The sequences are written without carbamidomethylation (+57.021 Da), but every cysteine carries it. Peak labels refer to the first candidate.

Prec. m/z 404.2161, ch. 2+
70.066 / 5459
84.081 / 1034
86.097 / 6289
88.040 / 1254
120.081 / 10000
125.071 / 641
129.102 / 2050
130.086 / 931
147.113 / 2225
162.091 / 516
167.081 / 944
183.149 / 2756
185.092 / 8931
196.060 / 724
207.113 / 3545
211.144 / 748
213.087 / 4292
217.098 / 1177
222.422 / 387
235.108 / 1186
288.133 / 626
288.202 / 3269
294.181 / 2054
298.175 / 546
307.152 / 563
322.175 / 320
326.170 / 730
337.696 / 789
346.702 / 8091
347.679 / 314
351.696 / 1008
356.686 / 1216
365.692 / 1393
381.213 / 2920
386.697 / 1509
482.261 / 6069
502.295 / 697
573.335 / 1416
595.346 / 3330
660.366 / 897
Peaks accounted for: 70.066 (P immonium), 84.081 (K-NH3 immonium), 86.097 (L/I immonium), 88.040 (a1), 120.081 (F immonium), 129.102 (y1-H2O), 130.086 (y1-NH3), 147.113 (y1), 183.149 (internal PI-CO), 185.092 (a2), 207.113 (internal SF-CO), 211.144 (internal PI), 213.087 (b2), 217.098 (internal SF-H2O), 235.108 (internal SF), 294.181 (y2), 298.175 (y5++), 326.170 (b3), 337.696 (y6-H2O++), 346.702 (y6++), 381.213 (y3), 482.261 (y4), 595.346 (y5)
Sequences that fit:
  DPITSFK - very strong, 99%
Modifications: none; Molecular formula: C37H58N8O12; Protein: Pyruvate dehydrogenase E1 component subunit alpha (PSYICH_LOCUS2013, A0A9P0CGI7); Protein positions: 314-320; Organism: Psylliodes chrysocephalus; Precursor neutral mass: 806.418 Da

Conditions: The sample material stems from Psylliodes chrysocephalus. Sample details: material: whole body, adult females (pool of 4). The peptides come from proteins digested with trypsin. The instrument in this experiment was Q Exactive; ions were fragmented by HCD.